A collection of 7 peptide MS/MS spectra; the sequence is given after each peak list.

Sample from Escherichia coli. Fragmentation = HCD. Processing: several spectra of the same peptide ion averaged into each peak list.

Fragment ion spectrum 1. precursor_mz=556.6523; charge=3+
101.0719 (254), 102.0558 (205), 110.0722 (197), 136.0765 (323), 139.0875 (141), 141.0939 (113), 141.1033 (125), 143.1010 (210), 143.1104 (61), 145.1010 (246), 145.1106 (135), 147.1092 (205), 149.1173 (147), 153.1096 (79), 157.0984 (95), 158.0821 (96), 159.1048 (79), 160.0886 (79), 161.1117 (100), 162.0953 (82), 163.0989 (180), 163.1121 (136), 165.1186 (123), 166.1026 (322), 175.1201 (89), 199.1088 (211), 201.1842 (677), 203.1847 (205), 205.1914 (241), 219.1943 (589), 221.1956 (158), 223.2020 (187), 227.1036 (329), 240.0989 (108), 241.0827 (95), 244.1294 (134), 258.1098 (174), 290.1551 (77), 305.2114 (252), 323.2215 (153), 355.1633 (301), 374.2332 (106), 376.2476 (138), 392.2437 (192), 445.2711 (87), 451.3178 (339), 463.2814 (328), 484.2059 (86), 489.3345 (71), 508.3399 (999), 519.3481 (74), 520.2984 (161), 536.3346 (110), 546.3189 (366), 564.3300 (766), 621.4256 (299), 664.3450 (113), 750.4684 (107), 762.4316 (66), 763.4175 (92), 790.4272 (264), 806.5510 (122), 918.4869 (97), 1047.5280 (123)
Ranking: {"(+304.21)-SATPEQELGK(+304.21)": "secure"}
Explained intensity: 41% | Bonds covered: 8 of 9 | Residues the ladder does not order: P4-E5
Ion assignments:
101.0719 254 imm Q
102.0558 205 imm E
110.0722 197 ?
136.0765 323 ?
139.0875 141 ?
141.0939 113 ?
141.1033 125 ?
143.1010 210 ?
143.1104 61 ?
145.1010 246 ?
145.1106 135 ?
147.1092 205 ?
149.1173 147 ?
153.1096 79 ?
157.0984 95 ?
158.0821 96 ?
159.1048 79 ?
160.0886 79 ?
161.1117 100 ?
162.0953 82 ?
163.0989 180 ?
163.1121 136 ?
165.1186 123 ?
166.1026 322 ?
175.1201 89 ?
199.1088 211 ?
201.1842 677 ?
203.1847 205 ?
205.1914 241 ?
219.1943 589 ?
221.1956 158 ?
223.2020 187 ?
227.1036 329 ?
240.0989 108 ?
241.0827 95 ?
244.1294 134 ?
258.1098 174 ?
290.1551 77 ?
305.2114 252 tag ion
323.2215 153 ?
355.1633 301 int. PEQ
374.2332 106 ?
376.2476 138 ?
392.2437 192 b1
445.2711 87 b2-H2O
451.3178 339 y1
463.2814 328 b2
484.2059 86 int. PEQE
489.3345 71 ?
508.3399 999 y2
519.3481 74 ?
520.2984 161 ?
536.3346 110 a3
546.3189 366 b3-H2O
564.3300 766 b3
621.4256 299 y3
664.3450 113 ?
750.4684 107 y4
762.4316 66 a5
763.4175 92 ?
790.4272 264 b5
806.5510 122 ?
918.4869 97 b6
1047.5280 123 b7

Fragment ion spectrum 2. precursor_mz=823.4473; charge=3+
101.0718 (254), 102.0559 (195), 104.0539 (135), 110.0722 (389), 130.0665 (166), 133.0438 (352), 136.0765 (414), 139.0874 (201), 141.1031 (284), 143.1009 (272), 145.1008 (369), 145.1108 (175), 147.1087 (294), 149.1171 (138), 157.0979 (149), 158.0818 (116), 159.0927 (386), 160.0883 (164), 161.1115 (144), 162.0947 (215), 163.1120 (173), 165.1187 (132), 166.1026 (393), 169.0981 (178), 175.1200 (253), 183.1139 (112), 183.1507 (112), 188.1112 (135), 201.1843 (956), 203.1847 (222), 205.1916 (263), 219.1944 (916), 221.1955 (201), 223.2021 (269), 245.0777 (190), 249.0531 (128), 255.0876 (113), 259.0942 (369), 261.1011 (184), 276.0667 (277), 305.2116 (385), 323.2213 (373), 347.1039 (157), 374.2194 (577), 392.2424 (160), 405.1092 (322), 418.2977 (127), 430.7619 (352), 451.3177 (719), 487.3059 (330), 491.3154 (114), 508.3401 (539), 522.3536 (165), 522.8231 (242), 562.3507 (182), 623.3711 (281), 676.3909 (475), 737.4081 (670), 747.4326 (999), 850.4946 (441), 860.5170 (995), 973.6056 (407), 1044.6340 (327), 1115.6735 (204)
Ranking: {"(+304.21)-SVANAIIAAC(+57.02)DEVLNN(+0.98)GK(+304.21)": "secure"}
Explained intensity: 40% | Bonds covered: 14 of 17 | Residues the ladder does not order: C10-V13
Ion assignments:
101.0718 254 ?
102.0559 195 imm E
104.0539 135 ?
110.0722 389 ?
130.0665 166 ?
133.0438 352 imm C(cam)
136.0765 414 ?
139.0874 201 ?
141.1031 284 ?
143.1009 272 ?
145.1008 369 ?
145.1108 175 ?
147.1087 294 ?
149.1171 138 ?
157.0979 149 ?
158.0818 116 ?
159.0927 386 ?
160.0883 164 ?
161.1115 144 ?
162.0947 215 ?
163.1120 173 ?
165.1187 132 ?
166.1026 393 ?
169.0981 178 ?
175.1200 253 ?
183.1139 112 ?
183.1507 112 ?
188.1112 135 ?
201.1843 956 ?
203.1847 222 ?
205.1916 263 ?
219.1944 916 ?
221.1955 201 ?
223.2021 269 ?
245.0777 190 ?
249.0531 128 ?
255.0876 113 ?
259.0942 369 ?
261.1011 184 ?
276.0667 277 ?
305.2116 385 tag ion
323.2213 373 ?
347.1039 157 int. AC(+57.02)D
374.2194 577 ?
392.2424 160 b1
405.1092 322 int. C(+57.02)DE
418.2977 127 ?
430.7619 352 ?
451.3177 719 y1
487.3059 330 ?
491.3154 114 b2
508.3401 539 y2
522.3536 165 ?
522.8231 242 ?
562.3507 182 b3
623.3711 281 y3
676.3909 475 b4
737.4081 670 y4
747.4326 999 b5
850.4946 441 y5
860.5170 995 b6
973.6056 407 b7
1044.6340 327 b8
1115.6735 204 b9

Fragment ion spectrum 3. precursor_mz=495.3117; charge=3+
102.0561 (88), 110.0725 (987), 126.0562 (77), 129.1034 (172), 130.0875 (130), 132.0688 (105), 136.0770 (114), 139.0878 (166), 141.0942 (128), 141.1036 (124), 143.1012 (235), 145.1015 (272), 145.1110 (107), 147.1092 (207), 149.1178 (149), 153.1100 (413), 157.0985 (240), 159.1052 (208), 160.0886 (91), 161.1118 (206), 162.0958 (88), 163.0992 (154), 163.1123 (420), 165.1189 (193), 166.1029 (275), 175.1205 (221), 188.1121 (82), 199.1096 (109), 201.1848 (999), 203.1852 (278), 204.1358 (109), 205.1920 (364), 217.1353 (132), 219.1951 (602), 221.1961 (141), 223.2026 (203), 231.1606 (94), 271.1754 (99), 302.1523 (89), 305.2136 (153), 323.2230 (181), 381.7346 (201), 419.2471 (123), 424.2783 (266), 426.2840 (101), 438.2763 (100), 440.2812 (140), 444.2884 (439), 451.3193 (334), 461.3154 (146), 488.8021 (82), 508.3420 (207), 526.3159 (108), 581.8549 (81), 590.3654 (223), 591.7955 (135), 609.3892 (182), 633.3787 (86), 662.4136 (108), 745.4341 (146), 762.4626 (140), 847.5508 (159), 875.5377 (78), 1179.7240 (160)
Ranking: {"(+304.21)-RPFGITGK(+304.21)": "probable"}
Explained intensity: 16% | Bonds covered: 5 of 7 | Residues the ladder does not order: P2-G4
Ion assignments:
102.0561 88 ?
110.0725 987 ?
126.0562 77 ?
129.1034 172 ?
130.0875 130 ?
132.0688 105 ?
136.0770 114 ?
139.0878 166 ?
141.0942 128 ?
141.1036 124 ?
143.1012 235 ?
145.1015 272 ?
145.1110 107 ?
147.1092 207 ?
149.1178 149 ?
153.1100 413 ?
157.0985 240 ?
159.1052 208 ?
160.0886 91 ?
161.1118 206 ?
162.0958 88 ?
163.0992 154 ?
163.1123 420 ?
165.1189 193 ?
166.1029 275 ?
175.1205 221 ?
188.1121 82 ?
199.1096 109 ?
201.1848 999 ?
203.1852 278 ?
204.1358 109 ?
205.1920 364 ?
217.1353 132 ?
219.1951 602 ?
221.1961 141 ?
223.2026 203 ?
231.1606 94 b1^2+
271.1754 99 b2-NH3^2+
302.1523 89 ?
305.2136 153 tag ion
323.2230 181 ?
381.7346 201 b4^2+
419.2471 123 ?
424.2783 266 ?
426.2840 101 ?
438.2763 100 b5^2+
440.2812 140 ?
444.2884 439 ?
451.3193 334 y1
461.3154 146 b1
488.8021 82 b6^2+
508.3420 207 y2
526.3159 108 ?
581.8549 81 ?
590.3654 223 ?
591.7955 135 ?
609.3892 182 y3
633.3787 86 ?
662.4136 108 ?
745.4341 146 b4-NH3
762.4626 140 b4
847.5508 159 a5
875.5377 78 b5
1179.7240 160 ?

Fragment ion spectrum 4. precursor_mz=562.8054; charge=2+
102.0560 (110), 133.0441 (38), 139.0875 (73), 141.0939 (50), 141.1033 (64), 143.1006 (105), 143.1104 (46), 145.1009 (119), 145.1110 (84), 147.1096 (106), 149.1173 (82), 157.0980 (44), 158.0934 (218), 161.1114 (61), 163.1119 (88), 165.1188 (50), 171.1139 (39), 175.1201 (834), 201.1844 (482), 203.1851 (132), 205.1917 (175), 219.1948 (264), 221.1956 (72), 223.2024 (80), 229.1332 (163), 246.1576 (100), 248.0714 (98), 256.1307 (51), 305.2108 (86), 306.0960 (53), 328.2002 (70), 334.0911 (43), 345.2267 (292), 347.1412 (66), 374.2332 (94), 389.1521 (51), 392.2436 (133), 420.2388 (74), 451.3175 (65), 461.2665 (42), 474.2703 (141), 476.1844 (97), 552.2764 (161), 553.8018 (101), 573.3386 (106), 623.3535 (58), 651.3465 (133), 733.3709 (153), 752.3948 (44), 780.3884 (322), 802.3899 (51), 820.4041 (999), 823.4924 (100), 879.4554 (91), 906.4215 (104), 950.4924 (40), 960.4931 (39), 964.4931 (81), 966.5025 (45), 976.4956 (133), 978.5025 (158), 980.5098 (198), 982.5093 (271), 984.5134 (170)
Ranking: {"(+304.21)-SC(+57.02)VEVAR": "secure"}
Explained intensity: 40% | Bonds covered: 6 of 6 | Residues the ladder does not order: none
Ion assignments:
102.0560 110 imm E
133.0441 38 imm C(cam)
139.0875 73 ?
141.0939 50 ?
141.1033 64 ?
143.1006 105 ?
143.1104 46 ?
145.1009 119 ?
145.1110 84 ?
147.1096 106 ?
149.1173 82 ?
157.0980 44 ?
158.0934 218 y1-NH3
161.1114 61 ?
163.1119 88 ?
165.1188 50 ?
171.1139 39 ?
175.1201 834 y1
201.1844 482 ?
203.1851 132 ?
205.1917 175 ?
219.1948 264 ?
221.1956 72 ?
223.2024 80 ?
229.1332 163 y2-NH3
246.1576 100 y2
248.0714 98 ?
256.1307 51 ?
305.2108 86 tag ion
306.0960 53 ?
328.2002 70 y3-NH3
334.0911 43 ?
345.2267 292 y3
347.1412 66 ?
374.2332 94 ?
389.1521 51 int. C(+57.02)VE
392.2436 133 b1
420.2388 74 ?
451.3175 65 ?
461.2665 42 ?
474.2703 141 y4
476.1844 97 ?
552.2764 161 b2
553.8018 101 prec-H2O^2+
573.3386 106 y5
623.3535 58 a3
651.3465 133 b3
733.3709 153 y6
752.3948 44 a4
780.3884 322 b4
802.3899 51 ?
820.4041 999 ?
823.4924 100 ?
879.4554 91 b5
906.4215 104 ?
950.4924 40 b6
960.4931 39 ?
964.4931 81 ?
966.5025 45 ?
976.4956 133 ?
978.5025 158 ?
980.5098 198 ?
982.5093 271 ?
984.5134 170 ?

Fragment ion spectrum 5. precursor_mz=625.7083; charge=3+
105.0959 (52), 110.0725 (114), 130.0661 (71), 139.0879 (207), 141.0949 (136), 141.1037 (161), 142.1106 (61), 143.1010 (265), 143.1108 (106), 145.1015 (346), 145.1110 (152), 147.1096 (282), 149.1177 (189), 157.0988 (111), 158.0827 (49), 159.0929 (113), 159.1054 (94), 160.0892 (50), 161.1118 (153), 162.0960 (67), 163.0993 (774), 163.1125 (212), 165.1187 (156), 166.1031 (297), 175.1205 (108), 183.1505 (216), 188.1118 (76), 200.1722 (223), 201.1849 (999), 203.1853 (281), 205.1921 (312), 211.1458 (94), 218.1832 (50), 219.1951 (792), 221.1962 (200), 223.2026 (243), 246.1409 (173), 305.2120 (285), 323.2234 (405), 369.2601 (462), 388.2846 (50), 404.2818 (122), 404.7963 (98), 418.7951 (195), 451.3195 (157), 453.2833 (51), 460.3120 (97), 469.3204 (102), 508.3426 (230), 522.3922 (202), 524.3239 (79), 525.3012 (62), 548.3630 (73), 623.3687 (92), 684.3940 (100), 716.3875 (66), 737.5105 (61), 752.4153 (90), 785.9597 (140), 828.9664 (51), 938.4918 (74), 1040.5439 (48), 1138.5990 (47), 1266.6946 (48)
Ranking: {"(+304.21)-K(+304.21)VTWEDGK(+304.21)": "secure"}
Explained intensity: 18% | Bonds covered: 7 of 7 | Residues the ladder does not order: none
Ion assignments:
105.0959 52 ?
110.0725 114 ?
130.0661 71 ?
139.0879 207 ?
141.0949 136 ?
141.1037 161 ?
142.1106 61 ?
143.1010 265 ?
143.1108 106 ?
145.1015 346 ?
145.1110 152 ?
147.1096 282 ?
149.1177 189 ?
157.0988 111 ?
158.0827 49 ?
159.0929 113 imm W
159.1054 94 ?
160.0892 50 ?
161.1118 153 ?
162.0960 67 ?
163.0993 774 ?
163.1125 212 ?
165.1187 156 ?
166.1031 297 ?
175.1205 108 ?
183.1505 216 ?
188.1118 76 ?
200.1722 223 ?
201.1849 999 ?
203.1853 281 ?
205.1921 312 ?
211.1458 94 ?
218.1832 50 ?
219.1951 792 ?
221.1962 200 ?
223.2026 243 ?
246.1409 173 ?
305.2120 285 tag ion
323.2234 405 ?
369.2601 462 b1^2+
388.2846 50 ?
404.2818 122 ?
404.7963 98 ?
418.7951 195 b2^2+
451.3195 157 y1
453.2833 51 ?
460.3120 97 b3-H2O^2+
469.3204 102 b3^2+
508.3426 230 y2
522.3922 202 ?
524.3239 79 ?
525.3012 62 ?
548.3630 73 ?
623.3687 92 y3
684.3940 100 b6^2+
716.3875 66 ?
737.5105 61 b1
752.4153 90 y4
785.9597 140 ?
828.9664 51 ?
938.4918 74 y5
1040.5439 48 ?
1138.5990 47 y7
1266.6946 48 ?

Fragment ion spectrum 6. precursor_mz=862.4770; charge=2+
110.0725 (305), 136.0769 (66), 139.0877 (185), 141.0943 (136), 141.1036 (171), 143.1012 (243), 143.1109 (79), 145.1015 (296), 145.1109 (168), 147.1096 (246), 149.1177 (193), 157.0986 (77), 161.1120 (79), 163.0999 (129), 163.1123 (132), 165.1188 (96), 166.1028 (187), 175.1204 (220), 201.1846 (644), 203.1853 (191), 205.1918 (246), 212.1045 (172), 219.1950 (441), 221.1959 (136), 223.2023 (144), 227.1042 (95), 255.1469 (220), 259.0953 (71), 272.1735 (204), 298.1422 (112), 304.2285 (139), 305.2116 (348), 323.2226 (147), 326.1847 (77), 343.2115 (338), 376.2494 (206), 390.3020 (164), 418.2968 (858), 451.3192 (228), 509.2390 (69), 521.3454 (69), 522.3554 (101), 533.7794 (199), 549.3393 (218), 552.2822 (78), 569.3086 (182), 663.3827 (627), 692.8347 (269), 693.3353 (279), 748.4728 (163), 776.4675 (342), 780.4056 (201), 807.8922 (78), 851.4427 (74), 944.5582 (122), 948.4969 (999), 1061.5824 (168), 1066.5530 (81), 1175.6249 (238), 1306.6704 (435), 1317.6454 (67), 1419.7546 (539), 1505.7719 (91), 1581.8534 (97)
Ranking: {"(+304.21)-LMNLPAPNPEAPR": "secure"}
Explained intensity: 49% | Bonds covered: 10 of 12 | Residues the ladder does not order: P7-N8, P9-E10
Ion assignments:
110.0725 305 ?
136.0769 66 ?
139.0877 185 ?
141.0943 136 ?
141.1036 171 ?
143.1012 243 ?
143.1109 79 ?
145.1015 296 ?
145.1109 168 ?
147.1096 246 ?
149.1177 193 ?
157.0986 77 ?
161.1120 79 ?
163.0999 129 ?
163.1123 132 ?
165.1188 96 ?
166.1028 187 ?
175.1204 220 y1
201.1846 644 ?
203.1853 191 ?
205.1918 246 ?
212.1045 172 int. PN
219.1950 441 ?
221.1959 136 ?
223.2023 144 ?
227.1042 95 int. PE
255.1469 220 y2-NH3
259.0953 71 ?
272.1735 204 y2
298.1422 112 int. PEA
304.2285 139 ?
305.2116 348 tag ion
323.2226 147 ?
326.1847 77 y3-NH3
343.2115 338 y3
376.2494 206 ?
390.3020 164 a1
418.2968 858 b1
451.3192 228 ?
509.2390 69 int. PNPEA
521.3454 69 a2
522.3554 101 ?
533.7794 199 ?
549.3393 218 b2
552.2822 78 y5-NH3
569.3086 182 y5
663.3827 627 b3
692.8347 269 ?
693.3353 279 ?
748.4728 163 a4
776.4675 342 b4
780.4056 201 y7
807.8922 78 ?
851.4427 74 y8
944.5582 122 b6
948.4969 999 y9
1061.5824 168 y10
1066.5530 81 ?
1175.6249 238 y11
1306.6704 435 y12
1317.6454 67 ?
1419.7546 539 ?
1505.7719 91 ?
1581.8534 97 ?

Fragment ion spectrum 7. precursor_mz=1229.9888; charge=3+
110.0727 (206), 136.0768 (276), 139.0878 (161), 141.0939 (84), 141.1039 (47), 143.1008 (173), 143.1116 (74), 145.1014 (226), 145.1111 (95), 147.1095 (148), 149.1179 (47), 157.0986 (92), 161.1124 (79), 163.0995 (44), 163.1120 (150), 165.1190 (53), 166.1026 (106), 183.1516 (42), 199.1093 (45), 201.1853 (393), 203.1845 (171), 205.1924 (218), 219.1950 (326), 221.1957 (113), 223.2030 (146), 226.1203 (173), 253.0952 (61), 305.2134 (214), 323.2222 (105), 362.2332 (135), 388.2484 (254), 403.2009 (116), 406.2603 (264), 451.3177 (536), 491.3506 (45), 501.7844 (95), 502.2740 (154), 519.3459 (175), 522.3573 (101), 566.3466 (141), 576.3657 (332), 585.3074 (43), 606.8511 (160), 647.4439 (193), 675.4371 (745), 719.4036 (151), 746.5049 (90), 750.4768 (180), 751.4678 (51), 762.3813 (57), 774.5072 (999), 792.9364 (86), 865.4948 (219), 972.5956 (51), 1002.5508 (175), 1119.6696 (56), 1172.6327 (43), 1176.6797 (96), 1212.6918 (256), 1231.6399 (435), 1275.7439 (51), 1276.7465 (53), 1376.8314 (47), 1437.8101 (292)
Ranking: {"(+304.21)-TIGVVPTFGVTYTGNYEFPQPLHDALDK(+304.21)": "secure"}
Explained intensity: 63% | Bonds covered: 18 of 27 | Residues the ladder does not order: P6-T7, Y12-E17, P19-Q20, P21-L22, A25-L26
Ion assignments:
110.0727 206 imm H
136.0768 276 imm Y
139.0878 161 ?
141.0939 84 ?
141.1039 47 ?
143.1008 173 ?
143.1116 74 ?
145.1014 226 ?
145.1111 95 ?
147.1095 148 ?
149.1179 47 ?
157.0986 92 int. GV
161.1124 79 ?
163.0995 44 ?
163.1120 150 ?
165.1190 53 ?
166.1026 106 ?
183.1516 42 ?
199.1093 45 int. PT
201.1853 393 ?
203.1845 171 ?
205.1924 218 ?
219.1950 326 ?
221.1957 113 ?
223.2030 146 ?
226.1203 173 int. PQ
253.0952 61 int. HD
305.2134 214 tag ion
323.2222 105 ?
362.2332 135 ?
388.2484 254 ?
403.2009 116 int. PTFG
406.2603 264 b1
451.3177 536 y1
491.3506 45 a2
501.7844 95 y6^2+
502.2740 154 int. PTFGV
519.3459 175 b2
522.3573 101 ?
566.3466 141 y2
576.3657 332 b3
585.3074 43 ?
606.8511 160 y8^2+
647.4439 193 a4
675.4371 745 b4
719.4036 151 y10^2+
746.5049 90 a5
750.4768 180 y4
751.4678 51 y4 M+1
762.3813 57 ?
774.5072 999 b5
792.9364 86 y11^2+
865.4948 219 y5
972.5956 51 b7
1002.5508 175 y6
1119.6696 56 b8
1172.6327 43 ?
1176.6797 96 b9
1212.6918 256 y8
1231.6399 435 ?
1275.7439 51 b10
1276.7465 53 b10 M+1
1376.8314 47 b11
1437.8101 292 y10